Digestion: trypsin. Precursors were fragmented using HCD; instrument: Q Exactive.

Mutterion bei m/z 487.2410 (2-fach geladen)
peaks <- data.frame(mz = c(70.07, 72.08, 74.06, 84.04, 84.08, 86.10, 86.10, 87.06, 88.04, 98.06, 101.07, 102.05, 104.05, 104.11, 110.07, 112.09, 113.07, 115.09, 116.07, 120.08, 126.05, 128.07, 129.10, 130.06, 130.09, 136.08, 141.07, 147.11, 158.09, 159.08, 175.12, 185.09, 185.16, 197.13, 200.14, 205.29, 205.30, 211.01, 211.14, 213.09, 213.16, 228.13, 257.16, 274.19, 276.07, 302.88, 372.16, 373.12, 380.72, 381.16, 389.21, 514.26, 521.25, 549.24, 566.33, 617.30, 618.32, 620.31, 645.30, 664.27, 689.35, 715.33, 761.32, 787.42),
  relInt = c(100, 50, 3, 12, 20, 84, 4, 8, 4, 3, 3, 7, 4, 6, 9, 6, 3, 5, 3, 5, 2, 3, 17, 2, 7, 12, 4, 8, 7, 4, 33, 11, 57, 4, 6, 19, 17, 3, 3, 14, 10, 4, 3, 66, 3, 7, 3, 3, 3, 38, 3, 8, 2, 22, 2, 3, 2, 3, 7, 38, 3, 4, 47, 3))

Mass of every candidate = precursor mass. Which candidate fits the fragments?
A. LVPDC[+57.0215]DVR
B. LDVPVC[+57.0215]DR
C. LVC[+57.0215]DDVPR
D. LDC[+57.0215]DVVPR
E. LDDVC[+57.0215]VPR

The answer is LVPDC[+57.0215]DVR, option A. Matched b and y fragment ions: 8 for A, 2 for B, 4 for C, 1 for D and 1 for E.

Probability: 99%
Peak identities: imm. P (70.07), imm. V (72.08), imm. L/I (86.10), imm. D (88.04), imm. R-17 (112.09), y1-17 (158.09), y1 (175.12), internal-PD-28 (185.09), a2 (185.16), internal-VP (197.13), internal-PD (213.09), b2 (213.16), y2-17 (257.16), y2 (274.19), internal-DC[+57.0215] (276.07), y6-18^2 (372.16), internal-PDC[+57.0215] (373.12), y6^2 (381.16), y3 (389.21), y4 (549.24), y5 (664.27), y6 (761.32)